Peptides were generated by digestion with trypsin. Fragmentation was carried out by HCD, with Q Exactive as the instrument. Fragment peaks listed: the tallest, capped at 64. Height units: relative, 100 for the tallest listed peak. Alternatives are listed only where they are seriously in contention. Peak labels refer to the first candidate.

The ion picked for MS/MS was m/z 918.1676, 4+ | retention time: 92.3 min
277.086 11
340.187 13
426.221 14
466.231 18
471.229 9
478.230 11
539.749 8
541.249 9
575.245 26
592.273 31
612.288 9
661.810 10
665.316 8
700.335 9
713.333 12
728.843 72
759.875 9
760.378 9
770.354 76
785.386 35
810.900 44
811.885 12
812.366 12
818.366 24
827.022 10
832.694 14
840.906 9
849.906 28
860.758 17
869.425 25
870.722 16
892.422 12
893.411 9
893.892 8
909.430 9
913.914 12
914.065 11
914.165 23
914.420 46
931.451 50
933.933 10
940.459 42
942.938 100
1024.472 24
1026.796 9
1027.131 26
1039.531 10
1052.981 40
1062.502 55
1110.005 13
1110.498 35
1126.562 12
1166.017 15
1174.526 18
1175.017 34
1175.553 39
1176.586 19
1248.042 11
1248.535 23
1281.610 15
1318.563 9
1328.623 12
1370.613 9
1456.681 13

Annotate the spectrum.
y(3): 426.221
y(4): 541.249
y(5): 612.288
y(6): 713.333
y(7): 770.354
y(8): 869.425
y(9): 940.459
y(10): 1039.531
y(11): 1126.562
y(13): 1328.623
y(14)++: 700.335
y(15): 1456.681
y(15)++: 728.843
y(16)++: 785.386
y(17)++: 849.906
y(18)++: 914.420
y(19)++: 942.938
y(20)++: 1024.472
y(21)++: 1052.981
y(22)++: 1110.005
y(23)++: 1174.526
y(24)++: 1248.042
y(29)+++: 1026.796
b(4): 478.230
b(5): 592.273
b(7): 818.366
b(8): 931.451
b(8)++: 466.231
b(9): 1062.502
b(11)++: 661.810
y(17)-H2O++: 840.906
y(19)-H2O++: 933.933
y(23)-NH3++: 1166.017
b(5)-NH3: 575.245
prec-NH3++++: 913.914
int M(+15.99)E: 277.086
int PEI: 340.187
int PEIM: 471.229
prec-NH3++++ isotope: 914.165
y(29)+++ isotope: 1027.131
y(22)++ isotope: 1110.498
y(24)++ isotope: 1248.535

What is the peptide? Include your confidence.
DKYANPEIMIM(+15.99)ENGYGEELGASDSVAVGTADHNR, probability 0.95